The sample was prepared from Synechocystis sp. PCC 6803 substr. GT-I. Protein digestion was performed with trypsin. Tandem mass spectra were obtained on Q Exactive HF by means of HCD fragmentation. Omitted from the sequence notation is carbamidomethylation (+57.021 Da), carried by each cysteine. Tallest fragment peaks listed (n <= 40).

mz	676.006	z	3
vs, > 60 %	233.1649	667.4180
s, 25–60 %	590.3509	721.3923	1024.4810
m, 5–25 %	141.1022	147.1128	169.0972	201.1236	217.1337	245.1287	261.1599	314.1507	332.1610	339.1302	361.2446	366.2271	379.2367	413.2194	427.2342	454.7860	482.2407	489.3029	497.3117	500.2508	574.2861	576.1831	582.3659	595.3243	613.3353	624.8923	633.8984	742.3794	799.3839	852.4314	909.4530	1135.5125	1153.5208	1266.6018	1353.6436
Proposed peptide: FIPAPFSLEN[+0.9840]GMMTQTLK
Chance of being right: 99%
Molecular formula: C92H144N20O27S2
Calculated monoisotopic mass: 2024.9951 Da
Matched intensity: 68%
Cleavages seen: 13 of 17
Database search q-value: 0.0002
Organism: Synechocystis sp.
Observed mass: 2024.996 Da
Stretches of unproven order: F1-I2, P3-A4, P5-F6, T16-L17
Fragment ions: 141.1022 is int(PA-CO), 147.1128 is y1, 169.0972 is int(PA), 201.1236 is int(SL), 217.1337 is int(PF-CO), 233.1649 is a2, 245.1287 is int(PF), 261.1599 is b2, 314.1507 is int(PFS-H2O), 332.1610 is int(PFS), 361.2446 is y3, 379.2367 is int(IPAP), 413.2194 is int(PAPF), 489.3029 is y4, 500.2508 is int(PAPFS), 574.2861 is int(PFSLE), 590.3509 is y5, 613.3353 is int(PAPFSL), 721.3923 is y6, 799.3839 is y14(2+), 852.4314 is y7, 909.4530 is y8, 1024.4810 is y9, 1135.5125 is y10-H2O, 1153.5208 is y10, 1266.6018 is y11, 1353.6436 is y12